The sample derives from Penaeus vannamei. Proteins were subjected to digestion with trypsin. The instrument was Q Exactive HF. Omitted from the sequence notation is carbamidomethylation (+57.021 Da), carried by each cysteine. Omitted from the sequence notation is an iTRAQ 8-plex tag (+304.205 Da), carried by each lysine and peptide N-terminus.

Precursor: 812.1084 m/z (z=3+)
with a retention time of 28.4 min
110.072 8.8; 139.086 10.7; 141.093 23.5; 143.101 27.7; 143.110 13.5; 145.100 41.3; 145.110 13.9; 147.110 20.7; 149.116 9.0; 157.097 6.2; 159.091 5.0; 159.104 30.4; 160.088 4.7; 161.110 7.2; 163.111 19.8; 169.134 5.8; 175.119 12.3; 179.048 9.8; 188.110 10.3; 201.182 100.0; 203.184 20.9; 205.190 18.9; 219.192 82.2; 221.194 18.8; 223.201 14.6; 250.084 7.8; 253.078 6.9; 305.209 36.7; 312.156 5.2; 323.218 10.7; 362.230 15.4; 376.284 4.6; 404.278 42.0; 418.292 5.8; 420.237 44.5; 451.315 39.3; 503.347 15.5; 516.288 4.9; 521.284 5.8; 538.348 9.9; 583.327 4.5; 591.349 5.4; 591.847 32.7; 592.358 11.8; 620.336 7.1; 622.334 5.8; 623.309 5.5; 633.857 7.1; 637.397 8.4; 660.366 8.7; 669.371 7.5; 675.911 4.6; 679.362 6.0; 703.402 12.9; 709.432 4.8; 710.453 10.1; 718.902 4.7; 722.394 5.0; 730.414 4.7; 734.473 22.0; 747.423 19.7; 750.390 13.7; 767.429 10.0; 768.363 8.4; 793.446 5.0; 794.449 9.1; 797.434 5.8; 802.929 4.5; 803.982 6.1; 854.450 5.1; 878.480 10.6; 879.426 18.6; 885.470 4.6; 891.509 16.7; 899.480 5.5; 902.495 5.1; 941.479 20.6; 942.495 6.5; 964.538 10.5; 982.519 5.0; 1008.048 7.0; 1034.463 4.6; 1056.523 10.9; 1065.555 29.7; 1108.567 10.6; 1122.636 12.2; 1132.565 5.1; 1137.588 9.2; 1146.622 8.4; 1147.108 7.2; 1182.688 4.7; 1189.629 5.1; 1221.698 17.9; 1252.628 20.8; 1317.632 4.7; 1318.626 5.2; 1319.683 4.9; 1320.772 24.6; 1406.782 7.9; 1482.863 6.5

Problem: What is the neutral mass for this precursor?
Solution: With 1.00728 as the proton mass, (m/z − 1.00728) × 3 = 2433.303 Da.

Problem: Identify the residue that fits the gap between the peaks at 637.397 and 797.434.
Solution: For a gap of 160.037, the match is cysteine (C) with carbamidomethylation, with residue mass 160.031.

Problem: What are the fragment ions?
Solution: y1 +K (451.315), y2 +W (637.397), y3 +C (797.434), y4 +G (854.450), y5 +S (941.479), y6 +D (1056.523), y8 +PV (1252.628), y10++ +AK (878.480), y13++ +TTG (1008.048), b1 +D (420.237), b2 +T (521.284), b3 +T (622.334), b4 +G (679.362), b5 +A (750.390), b6 +K (1182.688), b6++ (591.847), b9++ +PVD (747.423), b12++ +SGC (899.480), b6-NH3++ (583.327), a5 (722.394), int(PVD) (312.156), imm W (159.091)

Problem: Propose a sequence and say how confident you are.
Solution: DTTGAKPVDSGCWK
P(correct): 0.99

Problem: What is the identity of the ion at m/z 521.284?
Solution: The identity of the m/z 521.284 peak is b2: the first 2 residues (DT), charge 1+.

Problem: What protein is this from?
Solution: Uncharacterized protein (C7M84_014619, A0A3R7PI40), residues 100 to 113.

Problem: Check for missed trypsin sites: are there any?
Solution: Zero.

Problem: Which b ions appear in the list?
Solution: b1, b2, b3, b4, b5, b6, b9 and b12.